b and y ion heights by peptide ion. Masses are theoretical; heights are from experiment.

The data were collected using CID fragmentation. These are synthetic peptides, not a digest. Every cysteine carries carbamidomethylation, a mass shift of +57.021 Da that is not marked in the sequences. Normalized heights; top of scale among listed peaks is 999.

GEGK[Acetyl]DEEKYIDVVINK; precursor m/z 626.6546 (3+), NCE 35
187.071 [30] = b2, 244.093 [20] = b3, 261.156 [50] = y2, 374.240 [120] = y3, 400.747 [40] = y7^2+, 414.198 [40] = b4, 458.206 [10] = b8^2+, 473.308 [180] = y4, 482.279 [20] = y8^2+, 529.225 [30] = b5
539.738 [150] = b9^2+, 546.327 [50] = y9^2+, 572.377 [190] = y5, 596.280 [390] = b10^2+, 610.848 [50] = y10^2+, 653.794 [150] = b11^2+, 658.268 [20] = b6, 675.369 [60] = y11^2+, 687.404 [909] = y6, 703.328 [160] = b12^2+
732.883 [260] = y12^2+, 752.862 [160] = b13^2+, 787.310 [40] = b7, 800.488 [180] = y7, 809.404 [70] = b14^2+, 817.935 [60] = y13^2+, 846.446 [999] = y14^2+, 866.425 [50] = b15^2+, 915.405 [60] = b8, 963.551 [40] = y8
1078.469 [130] = b9, 1191.553 [20] = b10

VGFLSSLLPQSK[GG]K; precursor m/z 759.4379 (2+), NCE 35
304.166 [30] = b3, 389.251 [50] = y2, 417.250 [20] = b4, 476.283 [60] = y3, 504.282 [20] = b5, 551.317 [10] = y9^2+, 591.314 [20] = b6, 604.341 [10] = y4, 607.859 [40] = y10^2+, 681.393 [40] = y11^2+
686.385 [120] = b12^2+, 701.394 [999] = y5, 704.398 [80] = b7, 709.904 [30] = y12^2+, 814.478 [320] = y6, 817.482 [160] = b8, 927.562 [100] = y7, 1014.594 [130] = y8, 1042.593 [20] = b10, 1101.626 [180] = y9
1214.710 [10] = y10, 1371.763 [20] = b12

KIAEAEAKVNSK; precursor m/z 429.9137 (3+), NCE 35
234.145 [10] = y2, 288.179 [20] = y5^2+, 323.698 [639] = y6^2+, 348.188 [30] = y3, 442.266 [20] = b4, 447.256 [130] = y4, 488.259 [40] = y9^2+, 513.303 [20] = b5, 523.777 [729] = y10^2+, 571.314 [20] = b11^2+
575.351 [30] = y5, 580.320 [999] = y11^2+, 642.346 [110] = b6, 646.388 [60] = y6, 713.383 [20] = b7, 775.431 [10] = y7, 846.468 [20] = y8

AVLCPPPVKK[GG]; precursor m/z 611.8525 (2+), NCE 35
261.156 [30] = y1, 284.197 [70] = b3, 341.716 [30] = y5^2+, 389.251 [60] = y2, 390.242 [110] = y6^2+, 444.228 [240] = b4, 470.258 [230] = y7^2+, 488.319 [20] = y3, 526.800 [100] = y8^2+, 541.280 [20] = b5
576.334 [30] = y9^2+, 585.372 [30] = y4, 682.425 [70] = y5, 779.477 [999] = y6, 834.454 [40] = b8, 939.508 [70] = y7, 962.549 [50] = b9

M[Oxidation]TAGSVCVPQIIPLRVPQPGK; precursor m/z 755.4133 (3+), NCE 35
249.090 [70] = b2, 301.187 [40] = y3, 320.127 [40] = b3, 429.246 [20] = y4, 447.780 [20] = y8^2+, 464.181 [20] = b5, 496.306 [110] = y9^2+, 526.298 [20] = y5, 552.848 [70] = y10^2+, 563.249 [50] = b6
609.390 [50] = y11^2+, 625.367 [50] = y6, 673.419 [60] = y12^2+, 721.946 [509] = y13^2+, 723.280 [300] = b7, 771.480 [140] = y14^2+, 781.468 [30] = y7, 820.437 [20] = b15^2+, 822.348 [40] = b8, 851.495 [889] = y15^2+
869.971 [40] = b16^2+, 894.552 [20] = y8, 901.029 [310] = y16^2+, 918.497 [30] = b17^2+, 919.401 [90] = b9, 944.545 [190] = y17^2+, 973.056 [999] = y18^2+, 982.526 [50] = b18^2+, 991.605 [110] = y9, 1008.575 [549] = y19^2+
1031.053 [10] = b19^2+, 1047.460 [20] = b10, 1059.564 [60] = b20^2+, 1273.628 [20] = b12, 1442.884 [10] = y13

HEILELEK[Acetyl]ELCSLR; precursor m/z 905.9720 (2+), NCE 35
267.109 [150] = b2, 288.203 [20] = y2, 375.235 [200] = y3, 380.193 [230] = b3, 493.277 [200] = b4, 517.779 [30] = b8^2+, 535.266 [639] = y4, 582.301 [10] = b9^2+, 595.316 [10] = y9^2+, 622.320 [460] = b5
648.350 [440] = y5, 659.837 [30] = y10^2+, 716.379 [30] = y11^2+, 718.858 [20] = b11^2+, 735.404 [460] = b6, 762.374 [10] = b12^2+, 772.921 [20] = y12^2+, 777.392 [569] = y6, 818.916 [10] = b13^2+, 837.443 [20] = y13^2+
864.446 [480] = b7, 947.498 [769] = y7, 1034.552 [460] = b8, 1076.541 [969] = y8, 1163.594 [460] = b9, 1189.625 [999] = y9, 1276.678 [599] = b10, 1318.667 [879] = y10, 1431.751 [949] = y11, 1436.709 [330] = b11
1523.741 [50] = b12, 1544.835 [969] = y12, 1636.825 [90] = b13, 1673.878 [170] = y13

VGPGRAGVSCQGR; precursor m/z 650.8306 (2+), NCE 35
232.140 [50] = y2, 269.658 [120] = b6^2+, 311.171 [40] = b4, 360.199 [80] = y3, 382.179 [30] = y7^2+, 417.698 [30] = y8^2+, 467.272 [270] = b5, 471.235 [10] = b10^2+, 495.749 [50] = y9^2+, 520.230 [120] = y4
524.259 [20] = y10^2+, 535.264 [50] = b11^2+, 538.310 [130] = b6, 563.775 [60] = b12^2+, 572.786 [380] = y11^2+, 595.331 [180] = b7, 601.296 [200] = y12^2+, 607.262 [559] = y5, 694.399 [230] = b8, 706.330 [110] = y6
763.352 [609] = y7, 781.432 [110] = b9, 834.389 [999] = y8, 941.462 [100] = b10, 1047.511 [20] = y10, 1069.521 [150] = b11, 1126.542 [250] = b12, 1144.564 [190] = y11

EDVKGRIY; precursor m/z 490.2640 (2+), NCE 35
182.081 [50] = y1, 245.077 [60] = b2, 295.165 [20] = y2, 318.695 [130] = y5^2+, 343.185 [20] = b6^2+, 344.145 [20] = b3, 368.229 [999] = y6^2+, 399.727 [380] = b7^2+, 425.743 [100] = y7^2+, 451.266 [30] = y3
472.240 [50] = b4, 508.288 [400] = y4, 636.383 [140] = y5, 685.363 [10] = b6, 735.451 [50] = y6, 798.447 [40] = b7

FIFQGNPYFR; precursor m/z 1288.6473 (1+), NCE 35
408.228 [295] = b3, 485.251 [26] = y3, 536.287 [141] = b4, 582.303 [999] = y4, 593.308 [38] = b5, 696.346 [307] = y5, 707.351 [333] = b6, 753.368 [307] = y6, 804.404 [154] = b7, 881.426 [102] = y7
967.467 [230] = b8, 1028.495 [435] = y8, 1114.536 [218] = b9, 1141.579 [141] = y9

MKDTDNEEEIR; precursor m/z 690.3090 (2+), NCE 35
260.143 [120] = b2, 288.203 [270] = y2, 375.170 [110] = b3, 417.246 [80] = y3, 476.217 [40] = b4, 546.288 [170] = y4, 591.244 [440] = b5, 624.789 [380] = y10^2+, 675.331 [120] = y5, 705.287 [40] = b6
789.374 [719] = y6, 834.330 [50] = b7, 904.401 [190] = y7, 963.372 [40] = b8, 1005.448 [350] = y8, 1092.415 [240] = b9, 1120.475 [999] = y9, 1205.499 [80] = b10, 1248.570 [40] = y10

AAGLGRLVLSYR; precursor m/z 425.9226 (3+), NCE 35
143.081 [70] = b2, 175.119 [20] = y1, 200.103 [20] = b3, 269.653 [40] = y4^2+, 313.187 [60] = b4, 320.200 [20] = b7^2+, 338.182 [10] = y2, 370.208 [180] = b5, 482.290 [290] = y8^2+, 526.310 [10] = b6
538.298 [190] = y4, 567.343 [999] = y10^2+, 602.862 [50] = y11^2+, 639.394 [10] = b7, 738.462 [20] = b8

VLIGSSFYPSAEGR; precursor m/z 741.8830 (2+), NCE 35
213.160 [20] = b2, 232.140 [20] = y2, 326.244 [40] = b3, 361.183 [30] = y3, 383.265 [30] = b4, 432.220 [20] = y4, 470.297 [40] = b5, 519.252 [40] = y5, 557.329 [50] = b6, 579.265 [20] = y11^2+
616.305 [999] = y6, 635.807 [739] = y12^2+, 692.349 [50] = y13^2+, 704.398 [190] = b7, 779.368 [619] = y7, 867.461 [390] = b8, 926.437 [330] = y8, 964.514 [20] = b9, 1013.469 [260] = y9, 1051.546 [10] = b10
1100.501 [150] = y10, 1122.583 [30] = b11, 1157.522 [410] = y11, 1251.626 [50] = b12, 1270.606 [100] = y12

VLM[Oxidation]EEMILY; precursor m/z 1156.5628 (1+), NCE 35
489.238 [10] = b4, 618.280 [10] = b5, 749.321 [160] = b6, 862.405 [659] = b7, 975.489 [999] = b8